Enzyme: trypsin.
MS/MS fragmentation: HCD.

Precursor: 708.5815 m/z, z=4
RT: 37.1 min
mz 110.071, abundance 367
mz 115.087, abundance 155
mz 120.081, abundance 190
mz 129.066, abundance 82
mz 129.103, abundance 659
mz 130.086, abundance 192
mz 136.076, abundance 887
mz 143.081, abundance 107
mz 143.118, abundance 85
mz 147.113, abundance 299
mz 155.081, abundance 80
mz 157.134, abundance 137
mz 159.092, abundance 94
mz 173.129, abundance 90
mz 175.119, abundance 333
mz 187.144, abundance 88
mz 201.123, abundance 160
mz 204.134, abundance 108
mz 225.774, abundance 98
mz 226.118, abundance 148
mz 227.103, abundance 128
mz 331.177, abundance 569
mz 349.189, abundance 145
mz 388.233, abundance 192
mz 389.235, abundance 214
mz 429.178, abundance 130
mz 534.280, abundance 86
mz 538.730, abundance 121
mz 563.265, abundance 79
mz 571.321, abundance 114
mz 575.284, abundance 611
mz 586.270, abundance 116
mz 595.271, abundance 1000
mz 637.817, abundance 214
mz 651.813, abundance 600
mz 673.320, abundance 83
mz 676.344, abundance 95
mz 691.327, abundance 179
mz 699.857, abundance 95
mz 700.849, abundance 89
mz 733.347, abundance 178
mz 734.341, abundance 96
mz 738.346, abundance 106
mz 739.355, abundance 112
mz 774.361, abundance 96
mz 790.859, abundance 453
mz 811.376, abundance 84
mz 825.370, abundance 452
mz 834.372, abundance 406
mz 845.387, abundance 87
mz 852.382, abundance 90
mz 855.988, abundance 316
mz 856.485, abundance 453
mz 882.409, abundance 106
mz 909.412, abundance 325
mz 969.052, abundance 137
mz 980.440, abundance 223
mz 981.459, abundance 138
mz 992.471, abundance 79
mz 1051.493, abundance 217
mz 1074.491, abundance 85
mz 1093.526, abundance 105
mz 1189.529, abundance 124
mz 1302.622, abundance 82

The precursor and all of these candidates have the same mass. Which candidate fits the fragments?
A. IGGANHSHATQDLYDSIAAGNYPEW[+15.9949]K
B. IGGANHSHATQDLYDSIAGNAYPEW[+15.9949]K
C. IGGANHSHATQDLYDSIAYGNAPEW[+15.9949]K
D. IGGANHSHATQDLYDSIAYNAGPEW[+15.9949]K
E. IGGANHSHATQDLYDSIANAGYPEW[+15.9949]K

Final answer: A, IGGANHSHATQDLYDSIAAGNYPEW[+15.9949]K.

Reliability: fairly high, 90%
Explained peaks: Imm-H 110.071 | internal AA-CO 115.087 | internal GA 129.066 | y1-H2O 129.103 | y1-NH3 130.086 | Imm-Y 136.076 | internal AA 143.081 | a2 143.118 | y1 147.113 | Imm-W 159.092 | internal SI-CO 173.129 | internal SI 201.123 | internal PE 227.103 | y2-H2O 331.177 | y2 349.189 | internal PEW[+15.9949] 429.178 | y4 575.284 | b12-H2O++ 586.270 | b12++ 595.271 | b13++ 651.813 | b14++ 733.347 | y5 738.346 | b8 774.361 | b15++ 790.859 | b16-H2O++ 825.370 | b16++ 834.372 | b9 845.387 | y6 852.382 | b17-NH3++ 882.409 | y7 909.412 | y8 980.440 | b20-H2O++ 981.459 | y9 1051.493 | b11 1074.491 | b12 1189.529 | b13 1302.622